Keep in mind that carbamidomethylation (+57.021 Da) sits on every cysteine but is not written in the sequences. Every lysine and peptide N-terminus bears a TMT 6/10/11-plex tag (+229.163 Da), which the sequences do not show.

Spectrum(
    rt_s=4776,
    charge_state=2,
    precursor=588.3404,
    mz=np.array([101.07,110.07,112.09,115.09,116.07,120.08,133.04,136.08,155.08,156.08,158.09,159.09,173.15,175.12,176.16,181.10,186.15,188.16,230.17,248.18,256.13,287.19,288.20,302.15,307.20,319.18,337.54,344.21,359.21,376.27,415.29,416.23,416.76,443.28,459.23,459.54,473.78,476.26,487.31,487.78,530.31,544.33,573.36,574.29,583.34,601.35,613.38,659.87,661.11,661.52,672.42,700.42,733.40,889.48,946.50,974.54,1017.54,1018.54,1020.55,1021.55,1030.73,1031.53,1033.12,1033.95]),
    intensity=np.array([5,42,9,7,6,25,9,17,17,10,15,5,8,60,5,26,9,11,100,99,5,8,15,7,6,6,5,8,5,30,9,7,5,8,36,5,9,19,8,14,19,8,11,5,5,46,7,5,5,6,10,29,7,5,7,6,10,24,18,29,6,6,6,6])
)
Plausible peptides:
- GGVSAVPGFR, probability 99%
PTMs: only the fixed ones; Elemental formula: C50[13C]4H87N14[15N]O14; Precursor error: +0.1 ppm; Explained intensity: 44%; Observed mass: 1174.666 Da; Residues whose order the peaks leave open: P7-F9
Assignments: {"230.17": "tag ion", "175.12": "y1", "601.35": "b5", "459.23": "y4-NH3", "700.42": "b6", "120.08": "immonium F", "476.26": "y4", "530.31": "b4", "158.09": "y1-NH3", "573.36": "a5", "672.42": "a6", "112.09": "immonium R-NH3", "415.29": "a3", "344.21": "b2", "443.28": "b3", "287.19": "b1", "302.15": "int. PGF", "733.40": "y7", "583.34": "b5-H2O", "889.48": "y9"}

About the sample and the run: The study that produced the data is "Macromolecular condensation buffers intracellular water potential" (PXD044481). The sample was taken from Mus musculus. Recorded for this sample: material: primary lung fibroblasts; tmt channels: control, hypoosmotic, hyperosmotic, low temperature, high temperature (duplicates) mixed in one run. Digestion: trypsin. Run on Q Exactive, fragmented with HCD.